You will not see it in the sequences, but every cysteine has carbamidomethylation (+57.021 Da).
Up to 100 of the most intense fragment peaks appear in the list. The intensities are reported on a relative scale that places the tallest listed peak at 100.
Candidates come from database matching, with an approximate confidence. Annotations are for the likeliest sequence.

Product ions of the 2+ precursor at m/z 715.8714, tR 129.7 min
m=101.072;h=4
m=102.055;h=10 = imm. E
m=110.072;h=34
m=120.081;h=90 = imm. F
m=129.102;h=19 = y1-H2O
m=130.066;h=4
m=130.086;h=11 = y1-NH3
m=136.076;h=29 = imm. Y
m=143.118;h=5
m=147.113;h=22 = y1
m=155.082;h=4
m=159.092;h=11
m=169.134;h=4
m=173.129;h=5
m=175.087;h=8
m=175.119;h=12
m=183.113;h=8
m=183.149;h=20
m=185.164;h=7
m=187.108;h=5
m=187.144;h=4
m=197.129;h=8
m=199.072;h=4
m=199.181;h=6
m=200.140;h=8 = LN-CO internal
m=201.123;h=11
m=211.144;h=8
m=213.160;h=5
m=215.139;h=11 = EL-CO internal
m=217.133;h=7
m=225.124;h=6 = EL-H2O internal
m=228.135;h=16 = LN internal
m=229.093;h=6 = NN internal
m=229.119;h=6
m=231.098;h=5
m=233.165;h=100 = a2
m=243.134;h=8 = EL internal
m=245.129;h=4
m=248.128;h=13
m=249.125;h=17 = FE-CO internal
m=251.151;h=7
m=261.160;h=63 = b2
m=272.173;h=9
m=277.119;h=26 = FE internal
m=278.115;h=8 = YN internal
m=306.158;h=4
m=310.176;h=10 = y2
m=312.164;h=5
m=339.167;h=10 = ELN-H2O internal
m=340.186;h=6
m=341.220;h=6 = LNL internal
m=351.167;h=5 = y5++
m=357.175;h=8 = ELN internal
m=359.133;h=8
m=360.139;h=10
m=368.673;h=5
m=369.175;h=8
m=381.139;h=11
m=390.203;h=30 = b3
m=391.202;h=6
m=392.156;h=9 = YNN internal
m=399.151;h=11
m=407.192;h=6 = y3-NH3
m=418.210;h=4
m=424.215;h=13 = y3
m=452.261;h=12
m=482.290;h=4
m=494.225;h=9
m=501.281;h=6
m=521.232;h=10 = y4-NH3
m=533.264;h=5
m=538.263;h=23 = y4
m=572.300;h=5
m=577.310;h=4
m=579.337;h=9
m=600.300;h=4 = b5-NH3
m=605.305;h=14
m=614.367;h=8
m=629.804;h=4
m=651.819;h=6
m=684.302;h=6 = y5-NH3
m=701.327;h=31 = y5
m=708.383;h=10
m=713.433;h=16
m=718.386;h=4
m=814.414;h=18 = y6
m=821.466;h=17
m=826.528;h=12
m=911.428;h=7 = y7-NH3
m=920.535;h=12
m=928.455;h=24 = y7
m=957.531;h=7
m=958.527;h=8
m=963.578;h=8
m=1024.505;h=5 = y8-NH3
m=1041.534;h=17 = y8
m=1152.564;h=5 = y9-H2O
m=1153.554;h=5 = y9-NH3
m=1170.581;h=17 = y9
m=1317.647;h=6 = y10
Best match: IFELNLYNNYK
Confidence: 0.99
Mods: none | Molecular formula: C68H99N15O19 | Monoisotopic mass: 1429.7242 Da | Precursor error: +2.9 ppm | Cleavages seen: 10 of 10 | Source protein: Vitellogenin-6 (vit-6, P18948) | Residues: 1055-1065 | Order taken from the database: none

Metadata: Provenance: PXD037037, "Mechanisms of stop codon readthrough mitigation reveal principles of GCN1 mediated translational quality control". Organisms in this study: Caenorhabditis elegans and Homo sapiens. The enzyme used for digestion was trypsin. Instrument and fragmentation method: Q Exactive HF, HCD.